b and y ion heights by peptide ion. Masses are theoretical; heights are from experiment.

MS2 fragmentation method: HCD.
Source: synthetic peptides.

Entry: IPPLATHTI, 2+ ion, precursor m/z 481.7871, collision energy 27
132.102 3 y1
211.144 24 b2
233.150 5 y2
308.197 1 b3
370.208 4 y3
376.719 13 y7++
416.240 31 b8++
425.245 100 y8++
471.256 3 y4
542.293 5 y5
655.377 4 y6
752.430 66 y7
849.483 7 y8

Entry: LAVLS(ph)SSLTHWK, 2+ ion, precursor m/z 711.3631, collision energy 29
147.113 36 y1
185.128 100 b2
284.197 90 b3
333.192 59 y2
397.281 11 b4
470.251 30 y3
571.299 36 y4
619.302 33 y10++
654.821 30 y11++
684.383 15 y5
771.415 29 y6
858.447 35 y7
1025.445 64 y8
1138.529 17 y9

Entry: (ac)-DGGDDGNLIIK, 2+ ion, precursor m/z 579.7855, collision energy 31
147.113 100 y1
215.066 42 b2
260.197 82 y2
272.088 14 b3
373.281 31 y3
444.245 8 y8++
486.365 14 y4
657.429 58 y6
673.206 7 b7
772.456 76 y7
786.290 41 b8
887.483 57 y8
944.505 17 y9

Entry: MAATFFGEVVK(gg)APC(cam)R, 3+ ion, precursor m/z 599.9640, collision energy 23
175.119 3 y1
203.085 46 b2
216.605 3 y3++
274.122 16 b3
373.192 18 y5++
375.170 8 b4
422.727 19 y6++
432.202 38 y3
472.261 9 y7++
503.239 39 y4
565.293 7 y9++
638.827 30 y10++
712.361 38 y11++
745.377 41 y5
762.885 43 y12++
798.404 100 y13++
833.922 61 y14++
844.446 27 y6
855.371 10 b8
943.514 9 y7
954.439 9 b9
1053.507 3 b10
1129.578 5 y9
1276.647 4 y10

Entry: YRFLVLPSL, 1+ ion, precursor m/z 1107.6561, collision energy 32
316.187 38 y3
320.172 44 b2
429.271 29 y4
467.240 18 b3
580.324 26 b4
679.393 58 b5
792.477 100 b6
976.561 31 b8

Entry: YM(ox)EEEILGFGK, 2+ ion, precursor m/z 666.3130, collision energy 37
147.113 18 y1
204.134 74 y2
311.106 30 b2
351.203 39 y3
408.224 100 y4
440.149 11 b3
521.308 61 y5
569.191 4 b4
634.392 18 y6
698.234 2 b5
763.435 16 y7
892.477 16 y8
1021.520 21 y9

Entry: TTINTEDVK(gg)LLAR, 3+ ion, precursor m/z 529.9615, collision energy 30
203.103 60 b2
236.666 2 y4++
246.156 46 y2
316.187 1 b3
357.735 25 y5++
359.240 57 y3
407.269 19 y6++
430.230 7 b4
464.782 5 y7++
472.324 100 y4
529.304 7 y8++
531.277 3 b5
579.828 36 y9++
636.849 45 y10++
660.320 2 b6
693.391 35 y11++
714.462 62 y5
743.915 6 y12++
775.347 7 b7
813.531 21 y6
874.415 2 b8
928.557 42 y7
1057.600 25 y8
1158.648 23 y9
1272.691 8 y10

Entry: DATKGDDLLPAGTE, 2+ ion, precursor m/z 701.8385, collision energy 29
148.060 12 y1
249.108 10 y2
288.119 13 b3
306.130 6 y3
377.167 3 y4
473.235 1 b5
474.219 100 y5
513.759 2 b10++
587.304 6 y6
588.262 4 b6
703.289 5 b7
816.373 9 b8
929.457 33 b9
1097.547 4 b11
1154.569 2 b12

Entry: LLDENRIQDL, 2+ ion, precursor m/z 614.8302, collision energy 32
132.102 35 y1
227.175 18 b2
247.129 8 y2
342.202 5 b3
549.283 7 b9++
644.373 5 y5
741.389 16 b6
758.416 14 y6
854.473 7 b7
887.458 17 y7
982.532 10 b8
1002.485 100 y8
1097.559 20 b9
1115.569 22 y9

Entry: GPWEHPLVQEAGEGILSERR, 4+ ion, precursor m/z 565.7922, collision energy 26
155.081 20 b2
166.114 7 y2++
175.119 3 y1
331.220 3 y2
341.161 3 b3
363.200 3 y10+++
409.203 20 b7++
415.746 14 y7++
448.900 9 y12+++
458.737 17 b8++
480.267 7 y8++
481.923 3 y13+++
508.778 59 y9++
522.767 19 b9++
544.296 72 y10++
587.288 13 b10++
597.655 24 y16+++
607.262 20 b5
608.818 100 y11++
622.807 6 b11++
640.669 19 y17+++
672.847 84 y12++
702.696 100 y18+++
722.381 36 y13++
778.923 6 y14++
817.399 16 b7
827.450 40 y15++
895.979 3 y16++
916.468 25 b8
1044.526 6 b9